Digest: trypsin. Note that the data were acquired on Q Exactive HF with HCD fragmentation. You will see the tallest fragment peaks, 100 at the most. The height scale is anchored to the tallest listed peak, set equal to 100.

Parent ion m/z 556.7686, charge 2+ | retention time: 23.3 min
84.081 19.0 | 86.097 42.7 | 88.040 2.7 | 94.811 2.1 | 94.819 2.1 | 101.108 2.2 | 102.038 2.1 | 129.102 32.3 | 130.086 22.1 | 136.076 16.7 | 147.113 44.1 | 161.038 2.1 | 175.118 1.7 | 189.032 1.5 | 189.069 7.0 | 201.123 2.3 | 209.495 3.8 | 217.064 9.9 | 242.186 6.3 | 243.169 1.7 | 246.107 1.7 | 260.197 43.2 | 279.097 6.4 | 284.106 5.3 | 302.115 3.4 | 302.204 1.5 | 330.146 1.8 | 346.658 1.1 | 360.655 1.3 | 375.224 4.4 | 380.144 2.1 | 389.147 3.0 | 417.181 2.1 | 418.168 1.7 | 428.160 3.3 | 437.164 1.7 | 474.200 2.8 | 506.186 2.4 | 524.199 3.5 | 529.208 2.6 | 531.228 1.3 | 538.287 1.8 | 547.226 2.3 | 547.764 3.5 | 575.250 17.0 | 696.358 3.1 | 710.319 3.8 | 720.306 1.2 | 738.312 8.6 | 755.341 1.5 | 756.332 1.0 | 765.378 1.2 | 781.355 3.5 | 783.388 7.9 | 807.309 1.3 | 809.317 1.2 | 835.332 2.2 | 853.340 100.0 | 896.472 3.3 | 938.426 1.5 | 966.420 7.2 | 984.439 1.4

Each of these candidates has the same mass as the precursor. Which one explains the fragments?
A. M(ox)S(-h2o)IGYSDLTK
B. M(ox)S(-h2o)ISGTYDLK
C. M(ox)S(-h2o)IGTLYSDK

The peptide is M(ox)S(-h2o)ISGTYDLK (B). Matched b and y ions: 6 for A, 15 for B and 6 for C.

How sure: fairly confident, 90%
Fragment matches: {"853.340": "b8", "147.113": "y1", "260.197": "y2", "86.097": "imm(L/I)", "129.102": "y1-18", "130.086": "y1-17", "84.081": "imm(K-17)", "575.250": "b6", "136.076": "imm(Y)", "217.064": "b2", "738.312": "b7", "783.388": "y7", "966.420": "b9", "189.069": "a2", "279.097": "internal YD", "242.186": "y2-18", "375.224": "y3", "710.319": "a7", "547.764": "precursor-18^2", "896.472": "y8", "696.358": "y6", "474.200": "b5", "88.040": "imm(D)", "201.123": "internal IS", "835.332": "b8-18", "101.108": "imm(K)", "380.144": "internal TYD", "417.181": "b4", "330.146": "b3", "538.287": "y4", "246.107": "internal SGT", "243.169": "y2-17", "437.164": "internal GTYD", "938.426": "a9", "720.306": "b7-18", "765.378": "y7-18"}